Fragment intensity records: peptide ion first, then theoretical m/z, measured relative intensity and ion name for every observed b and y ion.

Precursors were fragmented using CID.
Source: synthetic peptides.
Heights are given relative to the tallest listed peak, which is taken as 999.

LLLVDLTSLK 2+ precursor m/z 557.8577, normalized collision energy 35
227.175 = 278 "b2"
260.197 = 6 "y2"
281.184 = 2 "y5^2"
338.697 = 1 "y6^2"
340.259 = 134 "b3"
347.229 = 67 "y3"
439.328 = 85 "b4"
444.774 = 91 "y8^2"
448.277 = 48 "y4"
501.316 = 16 "y9^2"
561.361 = 1 "y5"
667.439 = 29 "b6"
676.388 = 278 "y6"
768.487 = 44 "b7"
775.456 = 385 "y7"
855.519 = 6 "b8"
888.540 = 999 "y8"
968.603 = 12 "b9"
1001.624 = 22 "y9"

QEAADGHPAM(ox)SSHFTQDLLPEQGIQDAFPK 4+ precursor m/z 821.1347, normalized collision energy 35
244.166 = 39 "y2"
258.108 = 2 "b2"
289.153 = 1 "y5^2"
329.146 = 3 "b3"
353.182 = 2 "y6^2"
355.149 = 38 "b7^2"
391.234 = 68 "y3"
400.183 = 1 "b4"
403.675 = 2 "b8^2"
409.724 = 3 "y7^2"
438.235 = 2 "y8^2"
439.194 = 2 "b9^2"
462.271 = 18 "y4"
502.264 = 15 "y9^2"
515.210 = 8 "b5"
556.227 = 4 "b11^2"
571.242 = 13 "b16^3"
572.231 = 6 "b6"
577.298 = 44 "y5"
599.743 = 10 "b12^2"
609.585 = 40 "b17^3"
615.312 = 771 "y11^2"
647.279 = 149 "b18^3"
668.273 = 2 "b13^2"
671.854 = 41 "y12^2"
684.974 = 100 "b19^3"
695.353 = 4 "y18^3"
705.357 = 59 "y6"
709.290 = 6 "b7"
717.325 = 11 "b20^3"
728.396 = 25 "y13^2"
753.374 = 7 "y20^3"
760.339 = 23 "b21^3"
785.909 = 16 "y14^2"
803.026 = 28 "b22^3"
849.938 = 7 "y15^2"
858.416 = 5 "y23^3"
859.727 = 27 "b24^3"
875.462 = 123 "y8"
877.380 = 9 "b9"
900.462 = 16 "y16^2"
904.103 = 7 "y24^3"
913.874 = 34 "b17^2"
923.110 = 4 "y25^3"
940.756 = 49 "b26^3"
970.416 = 230 "b18^2"
985.131 = 8 "y27^3"
1008.810 = 28 "y28^3"
1024.415 = 5 "b10"
1026.958 = 999 "b19^2"
1051.824 = 11 "y29^3"
1075.484 = 8 "b20^2"
1111.447 = 4 "b11"
1129.558 = 5 "y20^2"
1132.563 = 17 "y10"
1140.005 = 17 "b21^2"
1198.479 = 4 "b12"
1204.035 = 10 "b22^2"
1229.616 = 245 "y11"
1232.545 = 15 "b23^2"
1238.594 = 1 "y22^2"
1287.121 = 2 "y23^2"
1335.538 = 2 "b13"
1342.700 = 7 "y12"
1353.117 = 1 "b25^2"
1355.650 = 1 "y24^2"
1410.630 = 2 "b26^2"
1446.149 = 7 "b27^2"
1455.784 = 1 "y13"
1477.193 = 1 "y27^2"
1512.711 = 1 "y28^2"
1946.986 = 1 "y17"

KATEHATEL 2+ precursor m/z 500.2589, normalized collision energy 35
200.139 = 38 "b2"
261.145 = 66 "y2"
284.148 = 19 "b5^2"
301.187 = 22 "b3"
319.666 = 43 "b6^2"
350.169 = 5 "y6^2"
362.192 = 69 "y3"
370.190 = 106 "b7^2"
430.230 = 22 "b4"
433.229 = 83 "y4"
434.712 = 999 "b8^2"
436.211 = 74 "y8^2"
567.289 = 102 "b5"
570.288 = 75 "y5"
638.326 = 223 "b6"
699.331 = 16 "y6"
739.373 = 296 "b7"
800.378 = 83 "y7"
868.416 = 46 "b8"
871.416 = 192 "y8"

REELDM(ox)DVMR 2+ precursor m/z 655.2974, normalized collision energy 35
286.151 = 58 "b2"
306.159 = 24 "y2"
322.156 = 8 "b5^2"
334.149 = 4 "y5^2"
391.662 = 4 "y6^2"
405.228 = 843 "y3"
415.194 = 124 "b3"
453.187 = 15 "b7^2"
502.721 = 34 "b8^2"
520.255 = 42 "y4"
528.278 = 58 "b4"
568.242 = 37 "b9^2"
577.247 = 26 "y9^2"
643.305 = 999 "b5"
667.290 = 447 "y5"
782.317 = 54 "y6"
790.340 = 26 "b6"
895.401 = 94 "y7"
905.367 = 638 "b7"
1004.435 = 111 "b8"
1024.444 = 44 "y8"
1135.476 = 142 "b9"
1153.486 = 61 "y9"

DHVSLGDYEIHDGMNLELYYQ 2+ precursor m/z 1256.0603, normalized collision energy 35
352.162 = 41 "b3"
439.194 = 62 "b4"
473.203 = 136 "y3"
552.278 = 71 "b5"
586.287 = 165 "y4"
609.299 = 124 "b6"
633.791 = 44 "b11^2"
691.305 = 29 "b12^2"
715.330 = 109 "y5"
719.815 = 10 "b13^2"
724.326 = 458 "b7"
748.348 = 16 "y12^2"
785.336 = 26 "b14^2"
828.414 = 104 "y6"
842.357 = 163 "b15^2"
887.389 = 235 "b8"
942.457 = 96 "y7"
951.914 = 15 "y15^2"
980.425 = 33 "y16^2"
1016.432 = 579 "b9"
1073.497 = 153 "y8"
1080.483 = 46 "y18^2"
1129.516 = 837 "b10"
1130.017 = 837 "y19^2"
1130.519 = 522 "y9"
1198.547 = 560 "y20^2"
1245.546 = 29 "y10"
1266.575 = 271 "b11"
1381.602 = 745 "b12"
1382.604 = 999 "y11"
1438.623 = 93 "b13"
1495.689 = 323 "y12"
1569.664 = 457 "b14"
1624.731 = 251 "y13"
1683.707 = 341 "b15"
1787.795 = 579 "y14"
1796.791 = 549 "b16"
1902.821 = 89 "y15"
1925.833 = 705 "b17"
1959.843 = 460 "y16"

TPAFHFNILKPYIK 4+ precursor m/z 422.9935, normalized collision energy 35
147.113 = 32 "y1"
199.108 = 77 "b2"
212.134 = 1 "y3^2"
254.502 = 8 "y6^3"
260.197 = 11 "y2"
260.660 = 218 "y4^2"
270.145 = 17 "b3"
277.640 = 47 "b5^2"
292.197 = 2 "y7^3"
324.708 = 14 "y5^2"
351.174 = 29 "b6^2"
379.234 = 139 "y9^3"
381.250 = 38 "y6^2"
390.554 = 11 "b10^3"
423.260 = 1 "y3"
437.792 = 54 "y7^2"
464.737 = 66 "b8^2"
473.943 = 206 "y11^3"
477.259 = 24 "b12^3"
494.813 = 97 "y8^2"
497.622 = 999 "y12^3"
514.954 = 62 "b13^3"
520.313 = 236 "y4"
521.279 = 150 "b9^2"
554.272 = 48 "b5"
568.347 = 203 "y9^2"
585.327 = 14 "b10^2"
633.853 = 5 "b11^2"
636.877 = 119 "y10^2"
648.408 = 44 "y5"
701.341 = 7 "b6"
710.411 = 109 "y11^2"
715.385 = 17 "b12^2"
745.930 = 28 "y12^2"
761.492 = 31 "y6"
771.927 = 3 "b13^2"
815.383 = 8 "b7"
874.576 = 4 "y7"
928.468 = 23 "b8"
988.619 = 1 "y8"
1041.552 = 17 "b9"

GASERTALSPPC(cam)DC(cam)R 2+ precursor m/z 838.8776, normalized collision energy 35
335.150 = 490 "y2"
337.167 = 9 "b7^2"
345.140 = 8 "b4"
437.225 = 11 "b9^2"
446.176 = 7 "y7^2"
450.177 = 13 "y3"
501.242 = 30 "b5"
534.278 = 6 "b11^2"
538.237 = 6 "y9^2"
602.289 = 29 "b6"
610.207 = 14 "y4"
614.293 = 9 "b12^2"
666.811 = 180 "y11^2"
671.806 = 22 "b13^2"
673.326 = 341 "b7"
707.260 = 32 "y5"
731.332 = 123 "y12^2"
751.822 = 31 "b14^2"
774.848 = 199 "y13^2"
786.410 = 135 "b8"
804.313 = 286 "y6"
810.367 = 124 "y14^2"
873.442 = 218 "b9"
891.345 = 141 "y7"
970.495 = 8 "b10"
1004.429 = 62 "y8"
1067.548 = 14 "b11"
1075.466 = 59 "y9"
1176.514 = 71 "y10"
1227.579 = 13 "b12"
1332.615 = 6 "y11"
1342.606 = 999 "b13"
1502.636 = 25 "b14"
1548.689 = 2 "y13"

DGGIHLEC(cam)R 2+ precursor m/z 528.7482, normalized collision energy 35
173.056 = 27 "b2"
175.119 = 19 "y1"
230.077 = 132 "b3"
289.142 = 1 "y4^2"
297.156 = 19 "b6^2"
335.150 = 377 "y2"
343.161 = 35 "b4"
357.671 = 566 "y5^2"
361.677 = 1 "b7^2"
414.213 = 56 "y6^2"
441.692 = 2 "b8^2"
442.724 = 139 "y7^2"
464.192 = 274 "y3"
471.235 = 999 "y8^2"
480.220 = 210 "b5"
577.276 = 456 "y4"
593.304 = 146 "b6"
714.335 = 644 "y5"
722.347 = 267 "b7"
827.419 = 13 "y6"
882.377 = 28 "b8"
884.441 = 8 "y7"
941.462 = 1 "y8"

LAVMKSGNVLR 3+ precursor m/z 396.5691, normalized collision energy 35
175.119 = 1 "y1"
185.128 = 122 "b2"
194.139 = 1 "y3^2"
251.161 = 1 "y4^2"
272.170 = 1 "b5^2"
284.197 = 15 "b3"
288.203 = 6 "y2"
323.188 = 2 "y6^2"
344.197 = 1 "b7^2"
387.235 = 26 "y7^2"
387.271 = 26 "y3"
415.237 = 2 "b4"
450.752 = 2 "b9^2"
452.755 = 155 "y8^2"
501.314 = 6 "y4"
502.289 = 999 "y9^2"
507.294 = 2 "b10^2"
537.808 = 186 "y10^2"
543.332 = 4 "b5"
558.336 = 2 "y5"
645.368 = 10 "y6"
687.386 = 1 "b7"
773.463 = 2 "y7"
801.429 = 1 "b8"
900.497 = 1 "b9"

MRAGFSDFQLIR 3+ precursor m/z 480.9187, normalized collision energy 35
175.119 = 184 "y1"
201.147 = 12 "y3^2"
208.607 = 2 "b4^2"
265.176 = 84 "y4^2"
282.142 = 14 "b5^2"
288.149 = 528 "b2"
288.203 = 528 "y2"
325.658 = 40 "b6^2"
338.711 = 370 "y5^2"
359.186 = 10 "b3"
383.171 = 267 "b7^2"
396.224 = 87 "y6^2"
401.287 = 999 "y3"
416.207 = 18 "b4"
439.740 = 83 "y7^2"
456.705 = 701 "b8^2"
513.274 = 34 "y8^2"
520.735 = 459 "b9^2"
529.346 = 772 "y4"
541.785 = 9 "y9^2"
563.276 = 171 "b5"
577.277 = 524 "b10^2"
577.304 = 524 "y10^2"
633.819 = 331 "b11^2"
650.308 = 109 "b6"
655.354 = 19 "y11^2"
676.414 = 168 "y5"
765.335 = 305 "b7"
791.441 = 58 "y6"
878.473 = 13 "y7"
912.403 = 60 "b8"
1025.542 = 1 "y8"
1040.462 = 12 "b9"
1082.563 = 1 "y9"
1153.546 = 4 "b10"
1153.600 = 4 "y10"

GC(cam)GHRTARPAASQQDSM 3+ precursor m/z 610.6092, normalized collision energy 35
218.059 = 6 "b2"
237.090 = 66 "y2"
275.081 = 1 "b3"
335.148 = 12 "b6^2"
352.117 = 25 "y3"
370.666 = 5 "b7^2"
412.140 = 8 "b4"
448.717 = 55 "b8^2"
480.176 = 33 "y4"
497.243 = 12 "b9^2"
532.762 = 145 "b10^2"
568.241 = 175 "b5"
568.281 = 175 "b11^2"
581.269 = 29 "y11^2"
675.826 = 394 "b13^2"
695.266 = 19 "y6"
709.844 = 3 "y13^2"
739.855 = 603 "b14^2"
740.326 = 603 "b7"
766.304 = 9 "y7"
778.373 = 20 "y14^2"
797.369 = 999 "b15^2"
806.884 = 64 "y15^2"
837.341 = 13 "y8"
840.885 = 700 "b16^2"
896.427 = 7 "b8"
934.393 = 19 "y9"
1262.579 = 2 "y12"

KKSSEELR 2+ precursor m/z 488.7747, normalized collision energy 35
175.119 = 141 "y1"
216.134 = 8 "b4^2"
257.197 = 145 "b2"
288.203 = 658 "y2"
317.164 = 36 "y5^2"
344.229 = 260 "b3"
345.177 = 53 "b6^2"
417.246 = 186 "y3"
424.727 = 999 "y7^2"
431.261 = 94 "b4"
546.288 = 53 "y4"
560.304 = 58 "b5"
633.320 = 183 "y5"
689.346 = 577 "b6"
720.352 = 895 "y6"
802.430 = 77 "b7"
848.447 = 510 "y7"